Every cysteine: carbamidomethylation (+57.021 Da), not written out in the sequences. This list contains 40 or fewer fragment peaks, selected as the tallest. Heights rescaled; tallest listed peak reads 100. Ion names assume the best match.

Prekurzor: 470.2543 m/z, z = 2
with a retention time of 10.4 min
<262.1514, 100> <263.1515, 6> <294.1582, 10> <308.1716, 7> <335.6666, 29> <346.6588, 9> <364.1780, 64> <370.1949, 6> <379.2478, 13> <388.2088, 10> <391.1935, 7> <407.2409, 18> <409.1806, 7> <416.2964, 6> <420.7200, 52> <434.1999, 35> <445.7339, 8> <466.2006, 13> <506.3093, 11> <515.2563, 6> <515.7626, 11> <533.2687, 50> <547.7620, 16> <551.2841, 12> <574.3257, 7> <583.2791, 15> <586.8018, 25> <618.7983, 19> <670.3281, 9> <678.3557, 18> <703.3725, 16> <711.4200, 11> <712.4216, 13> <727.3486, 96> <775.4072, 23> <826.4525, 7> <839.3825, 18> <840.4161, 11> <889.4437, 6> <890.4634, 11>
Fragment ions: 262.15 (y2) | 727.35 (y7) | 364.18 (y7^2) | 420.72 (y8^2) | 533.27 (y5) | 434.20 (y4) | 335.67 (y6^2) | 678.36 (b7) | 407.24 (b4) | 379.25 (a4) | 506.31 (b5) | 294.16 (int. GHV) | 670.33 (y6) | 409.18 (int. HVGD) | 308.17 (int. IGH) | 515.26 (y5-H2O)
Match: VIGHVGDSR
Match probability: 99%
Alternative assignments: -
PTMs: none; Theoretical neutral mass: 938.4934 Da; Share of listed intensity explained: 65%; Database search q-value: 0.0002; From protein: Protein phosphatase/cyclic nucleotide-binding domain protein (MXAN_4398, Q1D452); Precursor neutral mass: 938.494 Da; Cleavage: one end was not made by the enzyme

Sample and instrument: The sample was sourced from Myxococcus xanthus DK 1622. The sample: strain: DK1622 background; material: cells. The peptides come from proteins digested with trypsin. MS2 spectra: HCD, acquired on Orbitrap Exploris 480.